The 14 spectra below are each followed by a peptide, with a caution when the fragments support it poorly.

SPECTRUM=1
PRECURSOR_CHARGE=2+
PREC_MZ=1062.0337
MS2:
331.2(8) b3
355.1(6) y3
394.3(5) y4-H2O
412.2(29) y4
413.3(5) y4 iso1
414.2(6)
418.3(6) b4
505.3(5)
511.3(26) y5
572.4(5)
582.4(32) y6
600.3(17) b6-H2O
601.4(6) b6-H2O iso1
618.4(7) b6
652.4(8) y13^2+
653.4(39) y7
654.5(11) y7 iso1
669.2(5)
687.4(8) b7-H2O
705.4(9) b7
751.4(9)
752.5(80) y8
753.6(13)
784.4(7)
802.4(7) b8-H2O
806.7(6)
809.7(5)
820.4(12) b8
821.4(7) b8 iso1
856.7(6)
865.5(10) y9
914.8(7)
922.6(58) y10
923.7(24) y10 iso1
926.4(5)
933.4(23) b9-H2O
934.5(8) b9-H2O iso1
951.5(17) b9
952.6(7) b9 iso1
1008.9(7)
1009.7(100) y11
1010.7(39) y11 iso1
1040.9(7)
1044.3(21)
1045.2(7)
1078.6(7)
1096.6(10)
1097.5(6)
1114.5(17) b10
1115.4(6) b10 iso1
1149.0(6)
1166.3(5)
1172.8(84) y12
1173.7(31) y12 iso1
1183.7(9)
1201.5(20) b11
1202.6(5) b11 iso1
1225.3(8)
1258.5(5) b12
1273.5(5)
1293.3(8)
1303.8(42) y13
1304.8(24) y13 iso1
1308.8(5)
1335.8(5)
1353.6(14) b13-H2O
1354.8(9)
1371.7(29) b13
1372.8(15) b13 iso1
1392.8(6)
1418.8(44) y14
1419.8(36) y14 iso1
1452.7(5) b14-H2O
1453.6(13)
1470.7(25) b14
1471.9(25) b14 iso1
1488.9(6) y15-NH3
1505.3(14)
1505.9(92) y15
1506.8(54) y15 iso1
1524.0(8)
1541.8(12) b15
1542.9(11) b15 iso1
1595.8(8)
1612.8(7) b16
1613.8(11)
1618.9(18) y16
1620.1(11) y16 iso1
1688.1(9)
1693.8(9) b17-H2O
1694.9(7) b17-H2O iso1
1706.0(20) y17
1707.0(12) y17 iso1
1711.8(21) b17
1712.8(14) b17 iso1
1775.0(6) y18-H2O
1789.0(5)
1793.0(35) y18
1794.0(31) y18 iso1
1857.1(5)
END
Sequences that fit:
  C(cam)AVSSLSDMYSGIVAAVGSLK(+8) (prob. 0.99)
Modifications: carbamidomethylation on C1 and a heavy SILAC label on K21 | Elemental formula: C84[13C]6H151N21[15N]2O31S2 | Precursor error: -0.1 ppm | Bonds covered: 16 of 20 | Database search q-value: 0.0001

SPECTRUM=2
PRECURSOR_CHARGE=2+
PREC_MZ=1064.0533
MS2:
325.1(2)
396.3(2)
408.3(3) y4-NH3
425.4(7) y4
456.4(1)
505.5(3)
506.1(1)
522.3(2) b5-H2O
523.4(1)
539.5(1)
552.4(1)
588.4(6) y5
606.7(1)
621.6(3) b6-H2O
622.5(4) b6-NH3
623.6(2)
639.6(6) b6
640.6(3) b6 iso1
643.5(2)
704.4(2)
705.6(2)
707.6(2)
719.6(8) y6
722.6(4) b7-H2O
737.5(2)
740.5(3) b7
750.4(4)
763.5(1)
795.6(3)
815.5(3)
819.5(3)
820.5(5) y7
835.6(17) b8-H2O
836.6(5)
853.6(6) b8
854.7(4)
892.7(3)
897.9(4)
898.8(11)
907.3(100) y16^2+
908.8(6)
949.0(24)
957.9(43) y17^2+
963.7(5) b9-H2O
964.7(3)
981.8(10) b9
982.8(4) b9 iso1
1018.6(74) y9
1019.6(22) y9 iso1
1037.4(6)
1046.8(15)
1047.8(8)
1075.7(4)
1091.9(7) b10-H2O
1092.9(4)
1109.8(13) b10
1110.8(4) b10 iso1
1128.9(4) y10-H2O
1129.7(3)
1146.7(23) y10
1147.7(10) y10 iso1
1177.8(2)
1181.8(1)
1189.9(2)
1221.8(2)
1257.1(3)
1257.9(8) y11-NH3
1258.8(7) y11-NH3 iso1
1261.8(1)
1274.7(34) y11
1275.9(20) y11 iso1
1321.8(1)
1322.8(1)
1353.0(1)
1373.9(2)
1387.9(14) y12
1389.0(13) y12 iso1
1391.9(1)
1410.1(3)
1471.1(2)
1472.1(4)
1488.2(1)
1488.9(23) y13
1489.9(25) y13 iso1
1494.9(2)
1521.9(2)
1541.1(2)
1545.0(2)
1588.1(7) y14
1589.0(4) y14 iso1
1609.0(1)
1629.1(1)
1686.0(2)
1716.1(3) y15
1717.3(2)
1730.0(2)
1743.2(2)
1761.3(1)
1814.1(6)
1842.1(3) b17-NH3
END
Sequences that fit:
  VNTPQVTIQQPTTMYGVNK(+8) (prob. 0.99)
Modifications: a heavy SILAC label on K19 | Elemental formula: C86[13C]6H151N23[15N]2O30S | Precursor error: -0.0 ppm | Bonds covered: 13 of 18 | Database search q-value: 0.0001

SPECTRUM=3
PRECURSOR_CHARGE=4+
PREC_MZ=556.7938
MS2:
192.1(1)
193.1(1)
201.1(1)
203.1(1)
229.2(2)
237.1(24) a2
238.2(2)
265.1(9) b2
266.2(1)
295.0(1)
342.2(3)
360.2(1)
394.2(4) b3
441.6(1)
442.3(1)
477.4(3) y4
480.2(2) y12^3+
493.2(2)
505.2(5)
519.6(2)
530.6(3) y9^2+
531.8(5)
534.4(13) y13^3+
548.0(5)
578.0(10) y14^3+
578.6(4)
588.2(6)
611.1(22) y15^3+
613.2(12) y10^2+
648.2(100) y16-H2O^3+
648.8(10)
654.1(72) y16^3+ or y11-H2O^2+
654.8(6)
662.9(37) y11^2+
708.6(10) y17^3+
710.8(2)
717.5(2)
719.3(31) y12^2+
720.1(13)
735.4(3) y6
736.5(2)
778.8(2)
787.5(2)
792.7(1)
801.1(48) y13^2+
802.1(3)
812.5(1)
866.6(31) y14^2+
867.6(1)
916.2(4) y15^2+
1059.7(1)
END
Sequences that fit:
  TYEVMYIVR(+10)PNIEEDAK(+8)K(+8) (prob. 0.99)
Modifications: a heavy SILAC label on R9, a heavy SILAC label on K17 and a heavy SILAC label on K18 | Elemental formula: C80[13C]18H156N16[15N]8O31S | Precursor error: +0.2 ppm | Bonds covered: 11 of 17 | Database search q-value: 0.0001

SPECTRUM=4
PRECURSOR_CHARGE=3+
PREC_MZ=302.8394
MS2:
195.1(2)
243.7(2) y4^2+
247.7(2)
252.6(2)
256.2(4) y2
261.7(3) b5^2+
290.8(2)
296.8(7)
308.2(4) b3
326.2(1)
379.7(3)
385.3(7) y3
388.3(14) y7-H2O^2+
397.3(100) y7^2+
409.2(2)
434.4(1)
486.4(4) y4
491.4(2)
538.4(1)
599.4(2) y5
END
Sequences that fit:
  IGHITEAR(+10) (prob. 0.99)
Modifications: a heavy SILAC label on R8 | Elemental formula: C32[13C]6H65N9[15N]4O12 | Precursor error: +0.6 ppm | Bonds covered: 5 of 7 | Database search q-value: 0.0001

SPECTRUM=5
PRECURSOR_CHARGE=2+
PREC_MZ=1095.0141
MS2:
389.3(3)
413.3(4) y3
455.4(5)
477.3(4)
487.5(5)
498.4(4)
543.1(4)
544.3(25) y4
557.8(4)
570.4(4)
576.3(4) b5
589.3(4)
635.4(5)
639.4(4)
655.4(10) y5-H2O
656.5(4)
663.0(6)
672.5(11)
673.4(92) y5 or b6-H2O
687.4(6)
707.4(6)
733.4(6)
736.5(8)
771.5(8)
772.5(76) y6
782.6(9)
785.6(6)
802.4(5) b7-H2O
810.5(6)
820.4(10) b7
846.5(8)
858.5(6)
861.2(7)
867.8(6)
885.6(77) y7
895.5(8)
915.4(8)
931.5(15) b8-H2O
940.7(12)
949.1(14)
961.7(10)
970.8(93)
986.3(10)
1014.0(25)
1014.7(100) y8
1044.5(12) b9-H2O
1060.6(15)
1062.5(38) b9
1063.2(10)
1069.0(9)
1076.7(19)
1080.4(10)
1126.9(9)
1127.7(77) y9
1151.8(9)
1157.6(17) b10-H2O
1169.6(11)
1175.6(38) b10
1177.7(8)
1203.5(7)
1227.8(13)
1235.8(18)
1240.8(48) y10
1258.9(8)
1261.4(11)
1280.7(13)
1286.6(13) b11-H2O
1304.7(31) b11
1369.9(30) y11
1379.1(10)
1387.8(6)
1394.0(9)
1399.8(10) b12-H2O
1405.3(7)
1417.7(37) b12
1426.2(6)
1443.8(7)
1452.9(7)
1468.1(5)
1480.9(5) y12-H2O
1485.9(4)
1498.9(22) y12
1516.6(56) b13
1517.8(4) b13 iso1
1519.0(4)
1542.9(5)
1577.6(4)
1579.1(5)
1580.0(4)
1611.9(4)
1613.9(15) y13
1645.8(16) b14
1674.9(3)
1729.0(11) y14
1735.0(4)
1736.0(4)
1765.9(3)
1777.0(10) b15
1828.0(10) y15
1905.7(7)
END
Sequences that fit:
  VDM(ox)VDDEELLELVEMEVR(+10) (prob. 0.99)
Modifications: oxidation on M3 and a heavy SILAC label on R18 | Elemental formula: C85[13C]6H151N17[15N]4O36S2 | Precursor error: -0.8 ppm | Bonds covered: 13 of 17 | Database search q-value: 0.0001

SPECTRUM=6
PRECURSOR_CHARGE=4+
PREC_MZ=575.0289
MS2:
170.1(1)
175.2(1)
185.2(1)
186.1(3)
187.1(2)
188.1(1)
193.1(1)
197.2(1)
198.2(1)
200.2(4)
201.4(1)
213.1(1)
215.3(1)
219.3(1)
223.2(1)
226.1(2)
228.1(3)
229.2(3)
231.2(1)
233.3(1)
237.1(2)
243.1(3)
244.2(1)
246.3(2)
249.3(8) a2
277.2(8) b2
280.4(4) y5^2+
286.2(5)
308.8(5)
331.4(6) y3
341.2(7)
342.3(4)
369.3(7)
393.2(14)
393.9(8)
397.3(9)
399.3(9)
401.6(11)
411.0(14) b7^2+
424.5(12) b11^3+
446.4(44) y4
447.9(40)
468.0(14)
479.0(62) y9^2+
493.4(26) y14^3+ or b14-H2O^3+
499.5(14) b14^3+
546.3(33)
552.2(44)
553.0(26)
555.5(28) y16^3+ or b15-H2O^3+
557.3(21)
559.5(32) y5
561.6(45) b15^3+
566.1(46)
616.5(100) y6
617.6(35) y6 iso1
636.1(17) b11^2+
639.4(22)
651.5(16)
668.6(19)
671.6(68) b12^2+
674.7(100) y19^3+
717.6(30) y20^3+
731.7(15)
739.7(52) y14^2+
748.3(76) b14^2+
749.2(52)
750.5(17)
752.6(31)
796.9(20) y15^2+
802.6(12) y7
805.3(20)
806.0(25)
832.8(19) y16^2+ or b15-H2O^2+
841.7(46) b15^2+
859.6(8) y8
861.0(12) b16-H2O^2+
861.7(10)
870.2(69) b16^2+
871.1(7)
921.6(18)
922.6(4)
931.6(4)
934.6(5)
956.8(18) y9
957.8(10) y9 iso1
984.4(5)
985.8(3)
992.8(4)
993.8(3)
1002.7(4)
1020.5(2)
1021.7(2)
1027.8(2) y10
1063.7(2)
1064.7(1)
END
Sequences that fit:
  FENKDAN(deam)GQQHAPGWGLDALK (prob. 0.90)
Modifications: deamidation on N7 | Elemental formula: C101H149N29O33 | Precursor error: -0.3 ppm | Bonds covered: 12 of 20

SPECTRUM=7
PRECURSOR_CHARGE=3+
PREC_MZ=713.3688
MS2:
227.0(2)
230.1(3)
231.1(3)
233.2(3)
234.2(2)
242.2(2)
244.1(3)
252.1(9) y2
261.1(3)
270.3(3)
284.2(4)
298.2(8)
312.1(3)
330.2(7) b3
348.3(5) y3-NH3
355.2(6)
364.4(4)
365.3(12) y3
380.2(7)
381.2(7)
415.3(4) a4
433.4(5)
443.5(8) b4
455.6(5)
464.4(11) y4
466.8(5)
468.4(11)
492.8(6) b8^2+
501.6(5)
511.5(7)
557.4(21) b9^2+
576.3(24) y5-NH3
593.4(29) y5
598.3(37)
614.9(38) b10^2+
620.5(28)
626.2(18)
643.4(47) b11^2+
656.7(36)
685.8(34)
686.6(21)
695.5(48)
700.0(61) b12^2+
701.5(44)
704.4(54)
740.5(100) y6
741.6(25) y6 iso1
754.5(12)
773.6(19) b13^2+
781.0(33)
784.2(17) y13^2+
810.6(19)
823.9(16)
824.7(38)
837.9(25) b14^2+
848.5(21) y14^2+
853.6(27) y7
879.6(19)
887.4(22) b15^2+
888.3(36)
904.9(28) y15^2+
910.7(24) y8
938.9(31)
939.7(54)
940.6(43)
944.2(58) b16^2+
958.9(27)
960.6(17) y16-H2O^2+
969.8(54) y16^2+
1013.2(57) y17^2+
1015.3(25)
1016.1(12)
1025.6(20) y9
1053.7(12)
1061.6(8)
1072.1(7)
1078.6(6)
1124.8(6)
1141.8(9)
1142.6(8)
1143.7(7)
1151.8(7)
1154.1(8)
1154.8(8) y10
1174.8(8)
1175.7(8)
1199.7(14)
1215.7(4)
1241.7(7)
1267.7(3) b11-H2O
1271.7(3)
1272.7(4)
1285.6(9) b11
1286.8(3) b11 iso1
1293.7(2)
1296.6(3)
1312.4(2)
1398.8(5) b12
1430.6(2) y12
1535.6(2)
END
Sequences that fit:
  ISEIEK(+8)M(ox)EEDGLFEVLPK(+8) (prob. 0.99)
Modifications: a heavy SILAC label on K6, oxidation on M7 and a heavy SILAC label on K18 | Elemental formula: C82[13C]12H152N16[15N]4O33S | Precursor error: +0.5 ppm | Bonds covered: 15 of 17 | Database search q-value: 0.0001

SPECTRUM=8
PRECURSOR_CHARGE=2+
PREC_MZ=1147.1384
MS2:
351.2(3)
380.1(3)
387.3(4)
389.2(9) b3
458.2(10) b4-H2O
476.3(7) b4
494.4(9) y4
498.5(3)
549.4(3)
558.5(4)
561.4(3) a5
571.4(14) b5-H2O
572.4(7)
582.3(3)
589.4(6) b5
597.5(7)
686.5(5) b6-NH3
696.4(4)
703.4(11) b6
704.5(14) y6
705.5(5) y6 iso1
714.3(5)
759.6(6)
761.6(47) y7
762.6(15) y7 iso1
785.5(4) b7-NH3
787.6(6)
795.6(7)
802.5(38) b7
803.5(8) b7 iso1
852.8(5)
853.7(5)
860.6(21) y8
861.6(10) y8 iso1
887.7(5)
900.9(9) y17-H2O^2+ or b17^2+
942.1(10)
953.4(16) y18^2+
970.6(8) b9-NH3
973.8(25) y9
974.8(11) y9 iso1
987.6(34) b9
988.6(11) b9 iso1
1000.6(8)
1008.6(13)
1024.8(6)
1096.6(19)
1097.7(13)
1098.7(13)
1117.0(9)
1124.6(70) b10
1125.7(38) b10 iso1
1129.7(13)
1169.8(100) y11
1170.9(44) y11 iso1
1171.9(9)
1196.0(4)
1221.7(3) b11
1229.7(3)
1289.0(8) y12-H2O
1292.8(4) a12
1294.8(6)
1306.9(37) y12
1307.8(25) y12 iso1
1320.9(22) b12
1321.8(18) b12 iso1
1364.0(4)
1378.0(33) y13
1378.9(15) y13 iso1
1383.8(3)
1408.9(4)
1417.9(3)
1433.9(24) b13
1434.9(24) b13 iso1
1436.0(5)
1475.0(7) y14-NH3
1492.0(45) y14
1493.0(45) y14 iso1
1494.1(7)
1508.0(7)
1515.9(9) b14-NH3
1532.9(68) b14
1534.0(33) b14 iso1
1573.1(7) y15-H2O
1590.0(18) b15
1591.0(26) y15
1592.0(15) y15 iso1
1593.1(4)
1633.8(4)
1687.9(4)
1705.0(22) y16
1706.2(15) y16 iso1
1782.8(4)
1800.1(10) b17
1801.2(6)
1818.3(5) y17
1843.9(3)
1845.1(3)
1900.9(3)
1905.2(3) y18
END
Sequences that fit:
  (+26)-YAQSLNVNAHPVIVGPITFVK (prob. 0.80)
  none of these (prob. 0.20)

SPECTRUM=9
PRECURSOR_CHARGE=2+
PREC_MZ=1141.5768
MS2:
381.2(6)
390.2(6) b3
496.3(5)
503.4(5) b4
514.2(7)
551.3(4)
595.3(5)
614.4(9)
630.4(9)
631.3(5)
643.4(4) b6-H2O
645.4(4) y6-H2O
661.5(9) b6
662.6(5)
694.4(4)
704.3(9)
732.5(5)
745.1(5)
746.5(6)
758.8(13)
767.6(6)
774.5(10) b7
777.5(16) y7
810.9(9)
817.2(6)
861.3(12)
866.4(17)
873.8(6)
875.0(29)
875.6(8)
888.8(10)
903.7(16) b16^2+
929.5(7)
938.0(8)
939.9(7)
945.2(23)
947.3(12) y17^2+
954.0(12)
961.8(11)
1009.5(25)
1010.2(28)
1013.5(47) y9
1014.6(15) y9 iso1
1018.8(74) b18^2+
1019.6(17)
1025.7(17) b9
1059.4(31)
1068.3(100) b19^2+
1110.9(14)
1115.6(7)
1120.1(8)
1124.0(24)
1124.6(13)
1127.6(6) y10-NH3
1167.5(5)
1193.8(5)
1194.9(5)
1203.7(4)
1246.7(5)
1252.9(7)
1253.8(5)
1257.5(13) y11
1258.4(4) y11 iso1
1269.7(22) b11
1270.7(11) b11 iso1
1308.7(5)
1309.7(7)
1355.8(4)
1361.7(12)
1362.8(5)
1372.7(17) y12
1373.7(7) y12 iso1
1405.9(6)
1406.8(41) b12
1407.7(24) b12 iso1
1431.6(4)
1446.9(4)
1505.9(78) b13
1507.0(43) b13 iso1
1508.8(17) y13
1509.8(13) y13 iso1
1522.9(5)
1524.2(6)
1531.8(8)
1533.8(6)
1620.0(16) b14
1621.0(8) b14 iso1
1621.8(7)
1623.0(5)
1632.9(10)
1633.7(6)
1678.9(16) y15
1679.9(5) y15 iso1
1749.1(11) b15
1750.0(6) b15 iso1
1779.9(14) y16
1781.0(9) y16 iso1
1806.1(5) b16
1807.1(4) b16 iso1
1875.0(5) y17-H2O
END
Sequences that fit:
  LFEITGLK(+8)DLMHVNEGTEVE (prob. 0.99)
Modifications: a heavy SILAC label on K8 | Elemental formula: C94[13C]6H160N22[15N]2O34S | Precursor error: -0.0 ppm | Bonds covered: 15 of 19 | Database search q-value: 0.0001

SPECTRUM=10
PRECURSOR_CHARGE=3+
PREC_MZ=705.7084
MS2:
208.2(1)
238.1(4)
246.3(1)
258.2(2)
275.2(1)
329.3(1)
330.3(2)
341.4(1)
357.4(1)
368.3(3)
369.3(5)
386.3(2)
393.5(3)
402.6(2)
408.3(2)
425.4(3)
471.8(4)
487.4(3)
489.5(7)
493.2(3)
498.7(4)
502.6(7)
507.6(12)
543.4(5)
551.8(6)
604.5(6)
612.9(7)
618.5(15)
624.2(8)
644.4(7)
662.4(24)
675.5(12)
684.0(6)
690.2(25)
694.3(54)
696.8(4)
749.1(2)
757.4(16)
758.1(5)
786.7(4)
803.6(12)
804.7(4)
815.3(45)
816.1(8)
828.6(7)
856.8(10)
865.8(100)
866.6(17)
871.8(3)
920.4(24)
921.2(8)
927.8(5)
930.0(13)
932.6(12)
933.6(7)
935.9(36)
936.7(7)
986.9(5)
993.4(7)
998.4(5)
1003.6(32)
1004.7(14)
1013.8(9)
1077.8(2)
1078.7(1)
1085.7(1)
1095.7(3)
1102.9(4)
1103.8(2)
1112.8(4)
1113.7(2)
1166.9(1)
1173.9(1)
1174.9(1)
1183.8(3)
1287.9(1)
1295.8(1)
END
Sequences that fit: unidentified

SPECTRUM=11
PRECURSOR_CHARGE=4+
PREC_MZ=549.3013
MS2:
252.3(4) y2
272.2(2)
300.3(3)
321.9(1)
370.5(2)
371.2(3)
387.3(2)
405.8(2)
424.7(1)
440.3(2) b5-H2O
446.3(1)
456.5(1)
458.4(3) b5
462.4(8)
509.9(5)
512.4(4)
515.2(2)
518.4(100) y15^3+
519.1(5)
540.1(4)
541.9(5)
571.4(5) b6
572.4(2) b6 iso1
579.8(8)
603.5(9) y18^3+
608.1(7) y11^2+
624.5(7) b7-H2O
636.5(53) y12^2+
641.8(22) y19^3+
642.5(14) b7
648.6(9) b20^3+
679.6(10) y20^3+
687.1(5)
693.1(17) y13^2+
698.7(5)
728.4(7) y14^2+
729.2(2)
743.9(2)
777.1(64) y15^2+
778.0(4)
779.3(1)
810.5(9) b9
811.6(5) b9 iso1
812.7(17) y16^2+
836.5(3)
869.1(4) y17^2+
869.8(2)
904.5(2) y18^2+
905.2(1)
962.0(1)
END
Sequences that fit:
  TGIDALAPALGSVHGPYK(+8)GEPK(+8) (prob. 0.99)
Modifications: a heavy SILAC label on K18 and a heavy SILAC label on K22 | Elemental formula: C86[13C]12H156N22[15N]4O30 | Precursor error: -0.2 ppm | Bonds covered: 11 of 21 | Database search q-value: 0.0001

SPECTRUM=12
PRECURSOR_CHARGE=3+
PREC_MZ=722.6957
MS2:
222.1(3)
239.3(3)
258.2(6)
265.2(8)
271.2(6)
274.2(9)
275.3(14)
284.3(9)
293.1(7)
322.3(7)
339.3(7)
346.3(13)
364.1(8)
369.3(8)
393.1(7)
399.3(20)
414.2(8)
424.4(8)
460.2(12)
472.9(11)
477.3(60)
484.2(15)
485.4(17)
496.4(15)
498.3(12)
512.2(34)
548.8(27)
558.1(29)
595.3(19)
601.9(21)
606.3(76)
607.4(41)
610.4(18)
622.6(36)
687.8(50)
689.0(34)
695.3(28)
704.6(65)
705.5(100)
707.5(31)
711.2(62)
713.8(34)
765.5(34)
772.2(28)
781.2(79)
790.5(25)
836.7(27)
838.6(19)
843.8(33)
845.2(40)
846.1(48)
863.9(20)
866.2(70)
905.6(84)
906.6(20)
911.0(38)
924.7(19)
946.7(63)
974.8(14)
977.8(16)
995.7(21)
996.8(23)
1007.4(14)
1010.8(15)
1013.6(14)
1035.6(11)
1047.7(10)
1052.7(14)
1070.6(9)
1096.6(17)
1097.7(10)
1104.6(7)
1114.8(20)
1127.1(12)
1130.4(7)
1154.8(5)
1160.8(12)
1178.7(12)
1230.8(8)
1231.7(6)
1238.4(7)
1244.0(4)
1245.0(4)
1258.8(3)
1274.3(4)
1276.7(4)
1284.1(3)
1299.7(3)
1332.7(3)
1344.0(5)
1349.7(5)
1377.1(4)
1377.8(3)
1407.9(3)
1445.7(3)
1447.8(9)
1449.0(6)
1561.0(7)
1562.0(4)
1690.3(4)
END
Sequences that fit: none found

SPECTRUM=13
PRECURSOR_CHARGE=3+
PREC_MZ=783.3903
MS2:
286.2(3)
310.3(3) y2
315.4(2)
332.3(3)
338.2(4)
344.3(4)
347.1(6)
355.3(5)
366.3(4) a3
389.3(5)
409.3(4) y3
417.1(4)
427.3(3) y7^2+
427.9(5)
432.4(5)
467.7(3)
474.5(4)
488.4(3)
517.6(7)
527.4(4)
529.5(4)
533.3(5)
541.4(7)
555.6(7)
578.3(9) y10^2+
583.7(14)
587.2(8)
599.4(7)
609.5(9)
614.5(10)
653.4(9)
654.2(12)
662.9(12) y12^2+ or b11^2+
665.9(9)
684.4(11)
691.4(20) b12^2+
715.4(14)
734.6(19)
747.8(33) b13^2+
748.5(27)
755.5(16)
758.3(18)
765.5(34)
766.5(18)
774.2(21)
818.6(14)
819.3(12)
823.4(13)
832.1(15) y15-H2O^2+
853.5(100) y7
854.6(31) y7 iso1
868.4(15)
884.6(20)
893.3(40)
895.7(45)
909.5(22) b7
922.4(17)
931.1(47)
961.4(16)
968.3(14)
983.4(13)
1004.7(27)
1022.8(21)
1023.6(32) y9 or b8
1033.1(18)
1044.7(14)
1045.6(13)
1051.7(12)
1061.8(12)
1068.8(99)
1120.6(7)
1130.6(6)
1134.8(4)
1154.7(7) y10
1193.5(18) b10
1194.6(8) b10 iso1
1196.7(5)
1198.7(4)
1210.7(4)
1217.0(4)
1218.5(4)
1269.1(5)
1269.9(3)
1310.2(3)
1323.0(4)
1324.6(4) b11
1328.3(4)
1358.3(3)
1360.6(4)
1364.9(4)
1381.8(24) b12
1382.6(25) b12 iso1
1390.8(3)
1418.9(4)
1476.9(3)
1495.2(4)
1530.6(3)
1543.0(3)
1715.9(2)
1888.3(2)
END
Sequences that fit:
  FMDIC(cam)IENGIMGIPSFLVYK via the M+1 peak (prob. 0.55)
  none of these (prob. 0.45)

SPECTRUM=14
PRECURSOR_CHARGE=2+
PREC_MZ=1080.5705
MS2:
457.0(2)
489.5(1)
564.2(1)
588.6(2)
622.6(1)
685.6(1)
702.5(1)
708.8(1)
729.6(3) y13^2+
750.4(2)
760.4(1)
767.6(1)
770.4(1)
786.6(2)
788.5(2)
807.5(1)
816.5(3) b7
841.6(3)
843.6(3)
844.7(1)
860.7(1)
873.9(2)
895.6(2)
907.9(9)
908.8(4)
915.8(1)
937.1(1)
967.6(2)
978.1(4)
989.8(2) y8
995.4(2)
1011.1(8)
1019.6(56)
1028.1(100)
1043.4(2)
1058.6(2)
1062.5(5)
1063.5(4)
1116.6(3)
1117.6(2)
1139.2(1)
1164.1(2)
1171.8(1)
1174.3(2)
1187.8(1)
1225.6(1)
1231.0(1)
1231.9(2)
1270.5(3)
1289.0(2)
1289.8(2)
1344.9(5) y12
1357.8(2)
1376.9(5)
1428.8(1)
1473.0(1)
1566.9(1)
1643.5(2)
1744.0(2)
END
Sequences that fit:
  MNKTDLINAVAEQAD(cam)LTKK (prob. 0.25)
  MNKTDLINAVAE(cam)QADLTKK (prob. 0.05)
  MNKTDLINAVAEQADLTK(cam)K (prob. 0.05)
  none of these (prob. 0.65)
Localization is not certain.

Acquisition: Taxon: Staphylococcus aureus subsp. aureus str. Newman. Proteins were proteolysed with trypsin. Fragment masses are of low resolution, good to about 0.5 m/z.